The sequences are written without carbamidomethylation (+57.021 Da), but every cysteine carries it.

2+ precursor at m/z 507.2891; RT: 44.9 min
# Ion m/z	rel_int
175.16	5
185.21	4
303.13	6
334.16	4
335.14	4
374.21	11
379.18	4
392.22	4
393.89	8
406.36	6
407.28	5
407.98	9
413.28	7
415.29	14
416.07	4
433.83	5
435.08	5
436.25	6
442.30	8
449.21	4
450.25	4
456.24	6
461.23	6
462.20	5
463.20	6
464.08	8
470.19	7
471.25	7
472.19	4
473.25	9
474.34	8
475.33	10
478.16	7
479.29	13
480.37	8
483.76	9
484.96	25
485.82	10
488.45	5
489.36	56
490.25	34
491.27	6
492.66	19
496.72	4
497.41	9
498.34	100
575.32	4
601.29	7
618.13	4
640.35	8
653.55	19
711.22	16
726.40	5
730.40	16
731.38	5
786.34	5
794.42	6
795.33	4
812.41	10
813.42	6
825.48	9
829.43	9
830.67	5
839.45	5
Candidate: ALVEQVAQR
Match probability: 99%
Theoretical neutral mass: 1012.5665 Da; Share of listed intensity explained: 35%; Cleavages seen: 7 of 8; Neutral mass: 1012.564 Da; Residues the ladder does not order: A1-L2
Assignments: 175.16: y1 | 185.21: b2 | 303.13: y2 | 374.21: y3 | 413.28: b4 | 415.29: y7^2 | 456.24: y4-17 | 473.25: y4 | 498.34: p-18^2 | 601.29: y5 | 640.35: b6 | 730.40: y6 | 731.38: y6 13C | 812.41: y7-17 | 813.42: y7-17 13C | 829.43: y7 | 839.45: b8

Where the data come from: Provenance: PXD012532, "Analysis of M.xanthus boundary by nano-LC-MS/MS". Species of origin: Myxococcus xanthus DK 1622. The sample: strain: DK1622; material: colony cells from interaction zone; medium: CTT agar (1.5%); pairing: wild type with wild type (non-boundary); genotype: wild type. Digestion of the proteins employed trypsin. Recorded with CID fragmentation (instrument: LTQ Orbitrap Velos). Fragment masses are of low resolution, good to about 0.5 m/z.